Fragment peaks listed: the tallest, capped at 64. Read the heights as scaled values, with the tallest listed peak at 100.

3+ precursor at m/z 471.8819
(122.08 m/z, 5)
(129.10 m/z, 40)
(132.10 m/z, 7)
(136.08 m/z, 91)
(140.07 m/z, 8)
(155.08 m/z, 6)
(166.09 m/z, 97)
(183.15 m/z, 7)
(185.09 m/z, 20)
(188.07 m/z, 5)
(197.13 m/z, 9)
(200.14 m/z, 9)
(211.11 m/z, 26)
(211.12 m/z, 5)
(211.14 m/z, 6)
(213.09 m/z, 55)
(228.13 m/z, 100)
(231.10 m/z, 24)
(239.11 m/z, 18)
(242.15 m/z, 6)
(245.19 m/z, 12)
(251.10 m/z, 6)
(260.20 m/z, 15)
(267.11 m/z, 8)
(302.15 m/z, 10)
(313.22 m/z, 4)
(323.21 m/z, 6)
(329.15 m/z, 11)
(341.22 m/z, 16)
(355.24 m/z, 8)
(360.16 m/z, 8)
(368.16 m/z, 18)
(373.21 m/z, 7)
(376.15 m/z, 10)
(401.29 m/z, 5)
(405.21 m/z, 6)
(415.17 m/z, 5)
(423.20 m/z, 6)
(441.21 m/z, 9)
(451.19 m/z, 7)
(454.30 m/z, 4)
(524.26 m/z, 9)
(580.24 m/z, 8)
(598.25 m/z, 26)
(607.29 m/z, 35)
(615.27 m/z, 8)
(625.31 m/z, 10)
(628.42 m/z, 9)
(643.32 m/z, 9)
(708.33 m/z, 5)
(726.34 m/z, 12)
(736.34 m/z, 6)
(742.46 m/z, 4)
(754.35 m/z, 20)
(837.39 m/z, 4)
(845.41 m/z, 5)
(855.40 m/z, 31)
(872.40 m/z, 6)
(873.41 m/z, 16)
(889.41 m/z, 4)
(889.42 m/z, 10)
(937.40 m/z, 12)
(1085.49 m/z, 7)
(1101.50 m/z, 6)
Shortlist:
#1 TETHEKFPDYF: 98%
Modified residues: none; Chemical formula: C66H88N14O21; Matched intensity: 44%; Cleavages seen: 6 of 10; Organism: Caenorhabditis elegans; Measured neutral mass: 1412.624 Da; Stretches of unproven order: T1-E2, T3-E5, P8-D9
Interpreted peaks:
(122.08 m/z, 5) = ?
(129.10 m/z, 40) = ?
(132.10 m/z, 7) = ?
(136.08 m/z, 91) = immonium Y
(140.07 m/z, 8) = ?
(155.08 m/z, 6) = ?
(166.09 m/z, 97) = y1
(183.15 m/z, 7) = ?
(185.09 m/z, 20) = ?
(188.07 m/z, 5) = ?
(197.13 m/z, 9) = ?
(200.14 m/z, 9) = ?
(211.11 m/z, 26) = ?
(211.12 m/z, 5) = ?
(211.14 m/z, 6) = ?
(213.09 m/z, 55) = b2-H2O
(228.13 m/z, 100) = ?
(231.10 m/z, 24) = b2
(239.11 m/z, 18) = ?
(242.15 m/z, 6) = ?
(245.19 m/z, 12) = ?
(251.10 m/z, 6) = ?
(260.20 m/z, 15) = ?
(267.11 m/z, 8) = ?
(302.15 m/z, 10) = ?
(313.22 m/z, 4) = ?
(323.21 m/z, 6) = ?
(329.15 m/z, 11) = y2
(341.22 m/z, 16) = ?
(355.24 m/z, 8) = ?
(360.16 m/z, 8) = int FPD
(368.16 m/z, 18) = int ETH
(373.21 m/z, 7) = ?
(376.15 m/z, 10) = int PDY
(401.29 m/z, 5) = ?
(405.21 m/z, 6) = int EKF
(415.17 m/z, 5) = ?
(423.20 m/z, 6) = ?
(441.21 m/z, 9) = ?
(451.19 m/z, 7) = b4-H2O
(454.30 m/z, 4) = ?
(524.26 m/z, 9) = ?
(580.24 m/z, 8) = b5-H2O
(598.25 m/z, 26) = b5
(607.29 m/z, 35) = ?
(615.27 m/z, 8) = ?
(625.31 m/z, 10) = ?
(628.42 m/z, 9) = ?
(643.32 m/z, 9) = ?
(708.33 m/z, 5) = b6-H2O
(726.34 m/z, 12) = b6
(736.34 m/z, 6) = ?
(742.46 m/z, 4) = ?
(754.35 m/z, 20) = ?
(837.39 m/z, 4) = ?
(845.41 m/z, 5) = a7
(855.40 m/z, 31) = b7-H2O
(872.40 m/z, 6) = ?
(873.41 m/z, 16) = b7
(889.41 m/z, 4) = ?
(889.42 m/z, 10) = ?
(937.40 m/z, 12) = ?
(1085.49 m/z, 7) = b9
(1101.50 m/z, 6) = ?

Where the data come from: In terms of species, the sample is from Caenorhabditis elegans. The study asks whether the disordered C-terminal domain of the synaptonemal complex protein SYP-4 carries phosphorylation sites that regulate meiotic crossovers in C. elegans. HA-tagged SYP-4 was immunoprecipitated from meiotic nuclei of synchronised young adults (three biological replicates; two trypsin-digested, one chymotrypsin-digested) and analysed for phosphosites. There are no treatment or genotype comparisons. Experimental condition: strain: syp-4::ha(ie29); gfp::cosa-1(meIs8); genotype: HA-tagged SYP-4, GFP-tagged COSA-1; material: meiotic nuclei from germline; time: young adult (48 hours after L1); medium: peptone-enriched nematode growth medium with E. coli OP50; treatment: bait: anti-HA antibody (SYP-4::HA); extract: anti-HA immunoprecipitation, in-gel digestion. The sample was digested using chymotrypsin.